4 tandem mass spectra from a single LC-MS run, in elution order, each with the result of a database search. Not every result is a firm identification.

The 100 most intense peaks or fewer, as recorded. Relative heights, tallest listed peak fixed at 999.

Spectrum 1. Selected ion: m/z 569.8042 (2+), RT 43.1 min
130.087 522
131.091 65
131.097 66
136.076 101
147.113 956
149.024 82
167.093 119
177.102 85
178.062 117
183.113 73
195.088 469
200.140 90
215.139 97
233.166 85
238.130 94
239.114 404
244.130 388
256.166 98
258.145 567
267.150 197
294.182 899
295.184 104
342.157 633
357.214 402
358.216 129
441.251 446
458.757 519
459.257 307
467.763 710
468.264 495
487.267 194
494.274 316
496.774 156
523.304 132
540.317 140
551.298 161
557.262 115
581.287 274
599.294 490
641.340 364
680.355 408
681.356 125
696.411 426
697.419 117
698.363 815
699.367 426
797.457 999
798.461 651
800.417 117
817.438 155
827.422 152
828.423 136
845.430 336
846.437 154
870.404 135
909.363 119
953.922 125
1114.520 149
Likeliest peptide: FGHTK(fo)VFFK
Chance of being right: 90%
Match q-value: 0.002; Measured neutral mass: 1137.594 Da
Ions assigned: 147.113 y1, 294.182 y2, 441.251 y3, 540.317 y4, 696.411 y5, 797.457 y6, 467.763 y7++, 342.157 b3, 599.294 b5, 698.363 b6, 845.430 b7, 130.087 y1-NH3, 458.757 y7-H2O++, 487.267 y8-H2O++, 581.287 b5-H2O, 680.355 b6-H2O, 827.422 b7-H2O, 177.102 a2, 817.438 a7, 167.093 int. GH-CO, 195.088 int. GH, 239.114 int. HT, 256.166 int. K(fo)V, 258.145 int. TK(fo), 357.214 int. TK(fo)V, 494.274 int. HTK(fo)V, 131.091 y1-NH3 M+1, 295.184 y2 M+1, 358.216 int. TK(fo)V M+1, 459.257 y7-H2O++ M+1, 468.264 y7++ M+1, 681.356 b6-H2O M+1, 697.419 y5 M+1, 699.367 b6 M+1, 798.461 y6 M+1, 828.423 b7-H2O M+1, 846.437 b7 M+1

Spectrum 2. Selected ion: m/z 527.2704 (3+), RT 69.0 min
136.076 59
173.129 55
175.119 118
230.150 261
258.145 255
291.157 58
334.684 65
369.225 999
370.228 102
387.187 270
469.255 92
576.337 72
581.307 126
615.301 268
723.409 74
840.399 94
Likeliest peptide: (cam)-TVELDVADVPDPPR
Chance of being right: 40%
Close rivals: anything else [60%]
Measured neutral mass: 1578.789 Da
Ions assigned: 175.119 y1, 369.225 y3, 581.307 y5, 291.157 y5++, 258.145 b2, 387.187 b3, 615.301 b5, 230.150 a2, 370.228 y3 M+1

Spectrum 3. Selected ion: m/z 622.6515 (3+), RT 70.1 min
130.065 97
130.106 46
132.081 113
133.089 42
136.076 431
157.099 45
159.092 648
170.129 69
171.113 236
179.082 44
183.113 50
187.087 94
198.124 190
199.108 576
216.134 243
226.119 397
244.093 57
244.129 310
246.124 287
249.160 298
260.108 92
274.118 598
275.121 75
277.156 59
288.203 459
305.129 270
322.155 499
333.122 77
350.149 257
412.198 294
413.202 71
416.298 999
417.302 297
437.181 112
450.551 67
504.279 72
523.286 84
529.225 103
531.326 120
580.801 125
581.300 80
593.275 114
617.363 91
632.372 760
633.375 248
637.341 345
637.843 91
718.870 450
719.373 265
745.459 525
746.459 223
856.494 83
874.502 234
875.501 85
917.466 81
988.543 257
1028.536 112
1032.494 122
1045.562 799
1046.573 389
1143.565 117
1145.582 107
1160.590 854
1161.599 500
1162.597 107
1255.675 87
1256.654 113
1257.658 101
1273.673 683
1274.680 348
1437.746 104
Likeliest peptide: (cam)-VSWYLDGNEITDLRK
Chance of being right: 85%
Close rivals: anything else [15%]
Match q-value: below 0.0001; Measured neutral mass: 1864.933 Da
Ions assigned: 416.298 y3, 531.326 y4, 632.372 y5, 745.459 y6, 874.502 y7, 988.543 y8, 1045.562 y9, 523.286 y9++, 1160.590 y10, 580.801 y10++, 1273.673 y11, 637.341 y11++, 718.870 y12++, 157.099 b1, 244.129 b2, 593.275 b4, 856.494 y7-H2O, 1028.536 y9-NH3, 1143.565 y10-NH3, 1255.675 y11-H2O, 1256.654 y11-NH3, 226.119 b2-H2O, 412.198 b3-H2O, 216.134 a2, 244.093 int. NE, 246.124 int. SW-CO, 249.160 int. YL-CO, 274.118 int. SW, 277.156 int. YL, 322.155 int. WY-CO, 350.149 int. WY, 437.181 int. SWY, 136.076 imm. Y, 159.092 imm. W, 275.121 int. SW M+1, 413.202 b3-H2O M+1, 417.302 y3 M+1, 581.300 y10++ M+1, 633.375 y5 M+1, 637.843 y11++ M+1, 719.373 y12++ M+1, 746.459 y6 M+1, 875.501 y7 M+1, 1046.573 y9 M+1, 1161.599 y10 M+1, 1162.597 y10 M+2, 1257.658 y11-NH3 M+1, 1274.680 y11 M+1

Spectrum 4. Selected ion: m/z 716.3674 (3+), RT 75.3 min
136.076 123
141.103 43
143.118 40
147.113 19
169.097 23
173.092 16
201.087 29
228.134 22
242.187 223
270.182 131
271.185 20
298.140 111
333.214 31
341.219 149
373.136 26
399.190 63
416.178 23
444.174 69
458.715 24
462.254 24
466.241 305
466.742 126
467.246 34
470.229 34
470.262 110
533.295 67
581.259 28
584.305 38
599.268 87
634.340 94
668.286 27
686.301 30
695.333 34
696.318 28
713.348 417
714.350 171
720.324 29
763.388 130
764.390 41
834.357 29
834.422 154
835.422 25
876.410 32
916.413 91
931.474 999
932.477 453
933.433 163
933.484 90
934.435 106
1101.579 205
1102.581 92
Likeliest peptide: (cam)-VLAENEYGIGLPAETAESVK
Chance of being right: 75%
Close rivals: anything else [25%]
Measured neutral mass: 2146.080 Da
Ions assigned: 147.113 y1, 333.214 y3, 462.254 y4, 533.295 y5, 634.340 y6, 763.388 y7, 834.422 y8, 931.474 y9, 466.241 y9++, 1101.579 y11, 270.182 b2, 341.219 b3, 470.262 b4, 584.305 b5, 713.348 b6, 876.410 b7, 933.433 b8, 695.333 b6-H2O, 696.318 b6-NH3, 916.413 b8-NH3, 242.187 a2, 141.103 int. PA-CO, 169.097 int. PA, 173.092 int. TA, 201.087 int. AE, 228.134 int. GIG, 298.140 int. PAE, 373.136 int. ENE, 399.190 int. PAET, 444.174 int. AENE, 470.229 int. PAETA, 599.268 int. PAETAE, 136.076 imm. Y, 271.185 b2 M+1, 466.742 y9++ M+1, 467.246 y9++ M+2, 714.350 b6 M+1, 764.390 y7 M+1, 835.422 y8 M+1, 932.477 y9 M+1, 933.484 y9 M+2, 934.435 b8 M+1, 1102.581 y11 M+1

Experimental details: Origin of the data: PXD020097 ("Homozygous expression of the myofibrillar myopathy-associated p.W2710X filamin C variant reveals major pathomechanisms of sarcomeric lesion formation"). Source organism: Mus musculus. Sample conditions: material: soleus muscle fiber sarcoplasm, laser-microdissected; extract: tryptic digest. Cleaved with trypsin. Mass spectrometer: Q Exactive.